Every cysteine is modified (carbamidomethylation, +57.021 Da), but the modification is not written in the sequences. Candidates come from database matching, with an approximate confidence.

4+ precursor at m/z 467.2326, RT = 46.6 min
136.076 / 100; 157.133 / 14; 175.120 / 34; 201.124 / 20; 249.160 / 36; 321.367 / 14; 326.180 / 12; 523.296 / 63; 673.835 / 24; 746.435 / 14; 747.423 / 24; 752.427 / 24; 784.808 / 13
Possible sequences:
1. YIGADGEDHRPVMIHR: fairly confident
Matched intensity: 72%; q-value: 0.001; Precursor neutral mass: 1864.901 Da; Order taken from the database: Y1-D5, G6-D8, H9-R10, P11-H15
Fragment annotation: 136.076 is Imm-Y; 175.120 is y1; 249.160 is a2; 523.296 is y8²⁺; 673.835 is y11²⁺; 752.427 is y6

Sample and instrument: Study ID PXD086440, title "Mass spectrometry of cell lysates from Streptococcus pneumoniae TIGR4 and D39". The study's record names Streptococcus pneumoniae TIGR4 and Streptococcus pneumoniae D39. Sample conditions: strain: D39; genotype: wild type; material: cell lysate; extract: size-exclusion fractions 4-5, >10 kDa, SDS-PAGE band. The peptides result from digestion with trypsin. The peptides were measured on Q Exactive HF.